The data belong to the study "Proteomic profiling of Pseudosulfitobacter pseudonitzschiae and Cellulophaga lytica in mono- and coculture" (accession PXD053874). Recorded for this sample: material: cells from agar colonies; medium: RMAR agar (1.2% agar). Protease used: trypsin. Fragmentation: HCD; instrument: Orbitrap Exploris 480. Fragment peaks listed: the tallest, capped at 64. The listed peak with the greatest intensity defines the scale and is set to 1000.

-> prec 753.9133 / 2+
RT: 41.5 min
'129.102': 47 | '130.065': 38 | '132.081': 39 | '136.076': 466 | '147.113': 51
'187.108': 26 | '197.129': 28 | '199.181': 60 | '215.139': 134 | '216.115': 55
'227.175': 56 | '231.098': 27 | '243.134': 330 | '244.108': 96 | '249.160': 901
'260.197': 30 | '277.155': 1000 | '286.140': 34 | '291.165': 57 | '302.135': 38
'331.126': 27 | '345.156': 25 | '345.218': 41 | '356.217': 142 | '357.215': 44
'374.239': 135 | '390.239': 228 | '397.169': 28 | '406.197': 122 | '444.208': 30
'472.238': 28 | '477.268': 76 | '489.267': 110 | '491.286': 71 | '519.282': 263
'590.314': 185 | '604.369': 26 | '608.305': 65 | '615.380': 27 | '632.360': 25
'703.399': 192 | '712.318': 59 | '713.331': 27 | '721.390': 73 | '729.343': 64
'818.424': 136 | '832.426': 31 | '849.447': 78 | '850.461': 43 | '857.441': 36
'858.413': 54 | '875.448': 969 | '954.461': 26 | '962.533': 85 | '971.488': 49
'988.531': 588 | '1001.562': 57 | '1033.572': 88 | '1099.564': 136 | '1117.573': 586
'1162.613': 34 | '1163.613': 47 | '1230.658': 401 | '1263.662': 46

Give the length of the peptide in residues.
Residues: 13.

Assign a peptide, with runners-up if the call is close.
YLIEIGDLTDNLK [very likely]

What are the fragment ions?
147.113  y1+ +K
260.197  y2+ +L
374.239  y3+ +N
489.267  y4+ +D
590.314  y5+ +T
703.399  y6+ +L
818.424  y7+ +D
875.448  y8+ +G
988.531  y9+ +I
1117.573  y10+ +E
1230.658  y11+ +I
277.155  b2+ +YL
390.239  b3+ +I
519.282  b4+ +E
632.360  b5+ +I
129.102  y1-H2O+
357.215  y3-NH3+
472.238  y4-NH3+
857.441  y8-H2O+
858.413  y8-NH3+
1099.564  y10-H2O+
249.160  a2+
491.286  a4+
604.369  a5+
197.129  internal-LT-H2O
199.181  internal-LI-CO
215.139  internal-LT
227.175  internal-LI
243.134  internal-IE
286.140  internal-IGD
331.126  internal-TDN
356.217  internal-LIE
444.208  internal-LTDN
136.076  Imm-Y